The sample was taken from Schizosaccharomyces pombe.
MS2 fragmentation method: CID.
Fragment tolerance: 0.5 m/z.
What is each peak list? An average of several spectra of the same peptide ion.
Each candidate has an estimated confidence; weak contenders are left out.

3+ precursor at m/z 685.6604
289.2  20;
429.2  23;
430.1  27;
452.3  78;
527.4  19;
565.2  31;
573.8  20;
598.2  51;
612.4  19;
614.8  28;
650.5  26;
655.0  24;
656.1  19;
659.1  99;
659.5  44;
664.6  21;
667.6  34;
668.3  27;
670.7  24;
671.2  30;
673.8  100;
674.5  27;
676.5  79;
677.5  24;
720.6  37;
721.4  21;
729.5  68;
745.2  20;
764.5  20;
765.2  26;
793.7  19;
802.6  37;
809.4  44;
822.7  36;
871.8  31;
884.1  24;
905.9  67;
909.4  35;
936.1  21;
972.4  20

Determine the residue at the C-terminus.
R = arginine.

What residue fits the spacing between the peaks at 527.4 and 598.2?
Subtraction gives 70.8, which matches the residue mass of alanine (A) (71.0).

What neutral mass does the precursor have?
It comes to 2053.959 Da, via (m/z − 1.00728) × 3.

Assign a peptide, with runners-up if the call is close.
1. ALQVDAPDVSSYDELYNR: 99%

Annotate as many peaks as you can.
289.2 y2
452.3 y3
565.2 y4
809.4 y6
972.4 y7
573.8 y9²⁺
729.5 y12²⁺
765.2 y13²⁺
822.7 y14²⁺
871.8 y15²⁺
936.1 y16²⁺
527.4 b5
598.2 b6
909.4 b9
802.6 b15²⁺
884.1 b16²⁺